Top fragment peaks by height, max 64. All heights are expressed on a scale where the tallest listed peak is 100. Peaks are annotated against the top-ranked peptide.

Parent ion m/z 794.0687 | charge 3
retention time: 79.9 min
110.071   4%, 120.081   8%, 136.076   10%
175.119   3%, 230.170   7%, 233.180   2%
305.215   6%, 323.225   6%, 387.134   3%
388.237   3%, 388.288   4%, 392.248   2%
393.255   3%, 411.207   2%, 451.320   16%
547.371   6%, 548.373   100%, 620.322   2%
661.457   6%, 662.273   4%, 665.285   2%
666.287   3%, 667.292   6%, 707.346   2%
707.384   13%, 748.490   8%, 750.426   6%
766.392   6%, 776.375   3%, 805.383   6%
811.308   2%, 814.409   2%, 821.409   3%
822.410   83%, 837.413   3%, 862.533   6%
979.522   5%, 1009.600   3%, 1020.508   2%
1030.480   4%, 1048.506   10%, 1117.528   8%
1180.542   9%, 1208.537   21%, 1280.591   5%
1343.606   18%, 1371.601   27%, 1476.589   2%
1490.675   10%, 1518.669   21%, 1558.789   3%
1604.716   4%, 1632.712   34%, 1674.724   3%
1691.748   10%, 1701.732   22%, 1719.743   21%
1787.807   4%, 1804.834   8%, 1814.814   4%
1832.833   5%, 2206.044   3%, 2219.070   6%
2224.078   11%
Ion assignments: 451.320 (y1) | 548.373 (y2) | 661.457 (y3) | 748.490 (y4) | 862.533 (y5) | 1009.600 (y6) | 1558.789 (y10) | 837.413 (y11^2+) | 707.384 (b3) | 822.410 (b4) | 1048.506 (b6) | 1208.537 (b7) | 1371.601 (b8) | 1518.669 (b9) | 1632.712 (b10) | 1719.743 (b11) | 1832.833 (b12) | 805.383 (b4-NH3) | 1701.732 (b11-H2O) | 1814.814 (b12-H2O) | 1020.508 (a6) | 1180.542 (a7) | 1343.606 (a8) | 1490.675 (a9) | 1604.716 (a10) | 1691.748 (a11) | 1804.834 (a12) | 387.134 (internal PEC(cam)) | 811.308 (internal PEC(cam)YFN) | 120.081 (immonium F) | 136.076 (immonium Y) | 305.215 (cleaved tag)
Best hit: (tmtpro)-RMDDPEC(cam)YFNSLPK(tmtpro) (0.99)
PTMs: a TMTpro tag on the N-terminus, carbamidomethylation on C7 and a TMTpro tag on K14; Chemical formula: C92[13C]14H164N22[15N]4O31S2; Theoretical neutral mass: 2379.1848 Da; Matched intensity: 79%; Backbone bonds with an ion: 10 of 13; Neutral mass: 2379.184 Da; Stretches of unproven order: R1-D3, P5-E6

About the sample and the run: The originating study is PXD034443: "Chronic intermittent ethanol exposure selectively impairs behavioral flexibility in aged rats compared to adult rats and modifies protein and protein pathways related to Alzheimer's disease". Sample from Rattus norvegicus. Conditions of this sample: material: hippocampus; time: young adult (8 weeks old at start); tmt mix: ethanol gavage and water gavage rats; fraction: 2. Proteolysis was carried out with trypsin. The measurements were made on Q Exactive HF.